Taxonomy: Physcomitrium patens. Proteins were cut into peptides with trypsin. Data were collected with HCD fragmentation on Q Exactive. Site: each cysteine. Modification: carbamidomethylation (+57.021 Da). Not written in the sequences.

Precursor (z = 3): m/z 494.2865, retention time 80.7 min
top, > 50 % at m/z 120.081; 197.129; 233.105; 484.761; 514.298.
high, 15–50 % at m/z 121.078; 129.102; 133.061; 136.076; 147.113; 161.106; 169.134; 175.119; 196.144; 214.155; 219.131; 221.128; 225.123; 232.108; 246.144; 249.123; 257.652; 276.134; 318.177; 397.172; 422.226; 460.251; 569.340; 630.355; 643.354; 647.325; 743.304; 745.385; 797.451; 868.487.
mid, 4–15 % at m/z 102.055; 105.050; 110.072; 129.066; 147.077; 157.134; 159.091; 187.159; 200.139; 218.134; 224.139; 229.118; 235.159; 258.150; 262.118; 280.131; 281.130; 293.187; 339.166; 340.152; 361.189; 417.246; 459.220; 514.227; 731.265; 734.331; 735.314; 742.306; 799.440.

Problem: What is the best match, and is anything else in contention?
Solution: KIQQAIDAVPVGNK
Match confidence: 0.99

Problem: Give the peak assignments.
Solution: 129.10 y1-H2O | 147.11 y1 | 257.65 y5++ | 318.18 y3 | 417.25 y4 | 514.30 y5 | 569.34 b5 | 797.45 b7 | 868.49 b8

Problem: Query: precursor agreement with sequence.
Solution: The m/z calculates to 494.2876, so the error is -2.2 ppm.

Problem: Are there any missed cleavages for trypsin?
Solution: Count: 1. Location: after K1.

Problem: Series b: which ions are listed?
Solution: b5, b7 and b8.

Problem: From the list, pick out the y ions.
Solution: y1, y3, y4 and y5.